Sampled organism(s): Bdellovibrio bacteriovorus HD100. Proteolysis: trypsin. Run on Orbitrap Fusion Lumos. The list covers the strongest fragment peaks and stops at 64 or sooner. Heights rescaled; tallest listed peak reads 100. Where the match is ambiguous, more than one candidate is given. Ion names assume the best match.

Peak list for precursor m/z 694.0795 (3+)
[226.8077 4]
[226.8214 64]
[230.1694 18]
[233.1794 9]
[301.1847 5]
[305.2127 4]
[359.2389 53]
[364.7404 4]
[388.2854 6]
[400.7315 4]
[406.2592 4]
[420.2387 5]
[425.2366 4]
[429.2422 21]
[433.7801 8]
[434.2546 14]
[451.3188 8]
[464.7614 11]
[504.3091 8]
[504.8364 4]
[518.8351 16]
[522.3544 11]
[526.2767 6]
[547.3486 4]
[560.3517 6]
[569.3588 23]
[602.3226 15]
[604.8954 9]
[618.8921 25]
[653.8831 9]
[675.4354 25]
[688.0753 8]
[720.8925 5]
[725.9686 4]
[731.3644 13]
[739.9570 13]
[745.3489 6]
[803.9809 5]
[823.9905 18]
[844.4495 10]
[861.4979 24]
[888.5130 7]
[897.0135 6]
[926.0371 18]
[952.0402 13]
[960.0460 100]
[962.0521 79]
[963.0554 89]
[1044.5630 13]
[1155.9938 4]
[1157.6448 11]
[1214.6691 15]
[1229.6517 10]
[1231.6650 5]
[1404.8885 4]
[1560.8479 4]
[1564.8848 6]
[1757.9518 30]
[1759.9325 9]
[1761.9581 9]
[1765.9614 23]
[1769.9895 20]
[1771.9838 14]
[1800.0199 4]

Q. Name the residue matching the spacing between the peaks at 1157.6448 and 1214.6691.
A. Spacing 57.0243 -> glycine (G), residue mass 57.0215.

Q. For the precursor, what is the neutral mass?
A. Using (m/z − 1.00728) × 3, the mass is 2079.217 Da.

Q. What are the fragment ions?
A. y3 +ALR at 359.24; y5 +QD at 602.32; y6 +E at 731.36; y7 +I at 844.45; y9 +TV at 1044.56; y10 +L at 1157.64; y11 +G at 1214.67; y12(2+) +K(tmtpro) at 823.99; b1 +(tmtpro)-E at 434.25; b2(2+) +K(tmtpro) at 433.78; b4(2+) +GL at 518.84; b5(2+) +T at 569.36; b6(2+) +V at 618.89; b7(2+) +I at 675.44; b8(2+) +E at 739.96; b9(2+) +Q at 803.98; b10(2+) +D at 861.50; b11(2+) +A at 897.01; b5-H2O(2+) at 560.35; b11-NH3(2+) at 888.51; a1 at 406.26; prec-H2O(3+) at 688.08; cleaved tag at 305.21

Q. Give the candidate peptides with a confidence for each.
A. (tmtpro)-EK(tmtpro)GLTVIEQDALR (99%)

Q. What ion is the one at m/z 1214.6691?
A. m/z 1214.6691 corresponds to y11, i.e. the last 11 residues (GLTVIEQDALR), charge 1+.

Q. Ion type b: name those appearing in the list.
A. b1, b2, b4, b5, b6, b7, b8, b9, b10 and b11.

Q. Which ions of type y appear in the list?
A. y3, y5, y6, y7, y9, y10, y11 and y12.

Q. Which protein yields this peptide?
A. Ribosomal RNA small subunit methyltransferase A (rsmA, Q6MQ47), residues 85 to 97.